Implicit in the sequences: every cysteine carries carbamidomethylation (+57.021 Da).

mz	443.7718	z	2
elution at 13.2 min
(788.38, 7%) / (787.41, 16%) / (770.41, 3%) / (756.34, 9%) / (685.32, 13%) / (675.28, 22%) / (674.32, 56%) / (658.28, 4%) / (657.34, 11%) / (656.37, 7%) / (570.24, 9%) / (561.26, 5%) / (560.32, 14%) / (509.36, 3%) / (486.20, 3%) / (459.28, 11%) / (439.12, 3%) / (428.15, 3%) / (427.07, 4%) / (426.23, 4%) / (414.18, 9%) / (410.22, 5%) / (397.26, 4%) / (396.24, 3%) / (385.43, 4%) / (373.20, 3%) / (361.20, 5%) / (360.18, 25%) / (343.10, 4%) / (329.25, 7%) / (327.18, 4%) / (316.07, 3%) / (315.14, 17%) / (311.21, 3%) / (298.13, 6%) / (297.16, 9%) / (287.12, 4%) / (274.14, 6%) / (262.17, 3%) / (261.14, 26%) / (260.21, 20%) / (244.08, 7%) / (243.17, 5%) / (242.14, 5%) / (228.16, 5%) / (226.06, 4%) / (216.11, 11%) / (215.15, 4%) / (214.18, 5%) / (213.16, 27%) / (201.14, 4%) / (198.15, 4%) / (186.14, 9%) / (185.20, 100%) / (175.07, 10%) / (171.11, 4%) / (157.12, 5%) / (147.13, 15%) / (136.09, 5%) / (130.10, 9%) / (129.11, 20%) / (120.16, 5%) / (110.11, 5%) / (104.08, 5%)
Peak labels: 147.13 y(1) +K | 261.14 y(2) +N | 360.18 y(3) +V | 459.28 y(4) +V | 560.32 y(5) +T | 674.32 y(6) +N | 787.41 y(7) +L | 213.16 b(2) +VL | 327.18 b(3) +N | 129.11 y(1)-H2O | 243.17 y(2)-H2O | 244.08 y(2)-NH3 | 656.37 y(6)-H2O | 657.34 y(6)-NH3 | 770.41 y(7)-NH3 | 410.22 b(4)-H2O | 509.36 b(5)-H2O | 185.20 a(2) | 361.20 y(3) 13C | 561.26 y(5) 13C | 658.28 y(6)-NH3 13C | 675.28 y(6) 13C | 788.38 y(7) 13C
Candidate: VLNTVVNK - very strong, 99%
Chemical formula: C39H71N11O12; Monoisotopic mass: 885.5284 Da; Explained intensity: 61%; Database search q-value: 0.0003; Source protein: Calpain-3 (CAPN3, P20807); Precursor neutral mass: 885.529 Da; Order not fixed by the main ion series: none

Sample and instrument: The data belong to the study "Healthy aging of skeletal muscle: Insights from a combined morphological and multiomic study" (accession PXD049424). Sample: Homo sapiens. Recorded for this sample: material: skeletal muscle biopsy; clinical group: healthy (no neuromuscular disorder); extract: whole tissue protein lysate, tryptic digest. The proteins were cleaved with trypsin. Note that the data were acquired on Orbitrap Fusion Lumos with HCD fragmentation. Fragment m/z values are accurate only to about 0.5.